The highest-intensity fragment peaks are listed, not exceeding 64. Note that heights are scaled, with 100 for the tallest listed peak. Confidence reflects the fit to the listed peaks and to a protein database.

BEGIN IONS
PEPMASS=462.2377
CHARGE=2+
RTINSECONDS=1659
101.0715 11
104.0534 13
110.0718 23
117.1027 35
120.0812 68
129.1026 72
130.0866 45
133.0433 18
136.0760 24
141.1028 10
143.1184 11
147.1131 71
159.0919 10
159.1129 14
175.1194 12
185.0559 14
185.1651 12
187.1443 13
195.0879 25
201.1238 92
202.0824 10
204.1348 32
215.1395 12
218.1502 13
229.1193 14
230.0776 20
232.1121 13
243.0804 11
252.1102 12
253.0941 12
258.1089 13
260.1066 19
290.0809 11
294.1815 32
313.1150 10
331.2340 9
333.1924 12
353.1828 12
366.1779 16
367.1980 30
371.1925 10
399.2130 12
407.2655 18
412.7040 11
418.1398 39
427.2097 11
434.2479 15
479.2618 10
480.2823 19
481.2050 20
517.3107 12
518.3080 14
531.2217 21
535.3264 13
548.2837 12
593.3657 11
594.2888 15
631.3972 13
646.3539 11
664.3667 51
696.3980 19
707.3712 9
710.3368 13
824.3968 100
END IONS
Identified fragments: y6 at 824.3968 | y1-H2O at 129.1026 | y1 at 147.1131 | F immonium at 120.0812 | y5 at 664.3667 | y1-NH3 at 130.0866 | internal-C[Carbamidomethyl]EQ at 418.1398 | y2 at 294.1815 | internal-C[Carbamidomethyl]EQL at 531.2217 | b2 at 260.1066 | C(cam) immonium at 133.0433 | y3 at 407.2655 | a2 at 232.1121 | y4 at 535.3264 | y4-H2O at 517.3107 | internal-EQL-H2O at 353.1828 | Q immonium at 101.0715 | y5-H2O at 646.3539 | y6^2+ at 412.7040 | internal-EQL at 371.1925
Sequence: VC[Carbamidomethyl]EQLFK
Confidence: confident
Competing matches: nothing close
PTMs: carbamidomethylation on C2
Elemental formula: C41H66N10O12S
Error: +2.8 ppm
Share of listed intensity explained: 47%
Bonds covered: 6 of 6
Precursor neutral mass: 922.461 Da
Probably co-isolated: DIDHILAK (2+), giving y2 at 218.1502 | b2 at 229.1193 | y3 at 331.2340 | b4 at 481.2050 | b5 at 594.2888 | b6 at 707.3712

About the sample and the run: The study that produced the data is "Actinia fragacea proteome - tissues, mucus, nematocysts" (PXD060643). The sample analysed here came from Actinia fragacea. Sample conditions: extract: SDT buffer protein extract, trypsin digest. Enzyme: trypsin. These are HCD spectra acquired on Q Exactive HF.